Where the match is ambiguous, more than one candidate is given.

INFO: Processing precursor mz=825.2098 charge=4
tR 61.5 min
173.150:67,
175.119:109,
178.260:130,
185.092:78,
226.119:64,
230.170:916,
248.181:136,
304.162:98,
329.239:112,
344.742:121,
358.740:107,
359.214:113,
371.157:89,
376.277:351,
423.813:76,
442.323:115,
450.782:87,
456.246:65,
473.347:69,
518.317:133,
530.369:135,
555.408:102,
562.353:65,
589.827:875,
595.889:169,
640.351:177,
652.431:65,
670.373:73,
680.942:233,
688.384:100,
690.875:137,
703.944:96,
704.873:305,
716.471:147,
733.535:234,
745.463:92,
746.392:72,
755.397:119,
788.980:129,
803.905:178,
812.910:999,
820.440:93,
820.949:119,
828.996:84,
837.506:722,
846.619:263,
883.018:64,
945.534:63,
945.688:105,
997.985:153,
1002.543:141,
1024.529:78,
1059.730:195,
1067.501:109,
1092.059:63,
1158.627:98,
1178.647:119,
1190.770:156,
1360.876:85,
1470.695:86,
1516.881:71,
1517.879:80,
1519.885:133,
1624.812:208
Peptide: [TMT6plex]-EK[TMT6plex]PSYDTETDPSEGLMNVLK[TMT6plex]K[TMT6plex]
Assignment confidence: 99%
Error: +3.5 ppm | Matched intensity: 74% | Backbone bonds with an ion: 18 of 20 | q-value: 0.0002 | Organism: Cricetulus griseus | Stretches of unproven order: P3-S4, Y5-D6
Explained peaks:
173.150:67 = none,
175.119:109 = none,
178.260:130 = none,
185.092:78 = PS internal,
226.119:64 = none,
230.170:916 = intact tag,
248.181:136 = none,
304.162:98 = none,
329.239:112 = none,
344.742:121 = none,
358.740:107 = b2(2+),
359.214:113 = b1,
371.157:89 = PSEG internal,
376.277:351 = y1,
423.813:76 = y3(2+),
442.323:115 = none,
450.782:87 = b4(2+),
456.246:65 = none,
473.347:69 = y4(2+),
518.317:133 = none,
530.369:135 = y5(2+),
555.408:102 = none,
562.353:65 = none,
589.827:875 = b6(2+),
595.889:169 = y6(2+),
640.351:177 = b7(2+),
652.431:65 = y7(2+),
670.373:73 = none,
680.942:233 = y8(2+),
688.384:100 = none,
690.875:137 = none,
703.944:96 = none,
704.873:305 = b8(2+),
716.471:147 = b2,
733.535:234 = y2,
745.463:92 = y9(2+),
746.392:72 = b9-H2O(2+),
755.397:119 = b9(2+),
788.980:129 = y10(2+),
803.905:178 = b10-H2O(2+),
812.910:999 = b10(2+),
820.440:93 = none,
820.949:119 = p-NH3(4+),
828.996:84 = y11-NH3(2+),
837.506:722 = y11(2+),
846.619:263 = y3,
883.018:64 = none,
945.534:63 = none,
945.688:105 = y4,
997.985:153 = b14(2+),
1002.543:141 = none,
1024.529:78 = none,
1059.730:195 = y5,
1067.501:109 = none,
1092.059:63 = none,
1158.627:98 = none,
1178.647:119 = b6,
1190.770:156 = y6,
1360.876:85 = y8,
1470.695:86 = none,
1516.881:71 = none,
1517.879:80 = none,
1519.885:133 = none,
1624.812:208 = b10

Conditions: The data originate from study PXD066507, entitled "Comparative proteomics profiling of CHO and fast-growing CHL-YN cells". The origin of the sample is Cricetulus griseus. Experimental condition: tmt channels: CHO-K1-IgG cells, CHL-YN-IgG cells, lung tissue (triplicates); fraction: 12. The protease here was trypsin. The mass spectrometer used was Orbitrap Fusion Lumos, with HCD as the fragmentation method.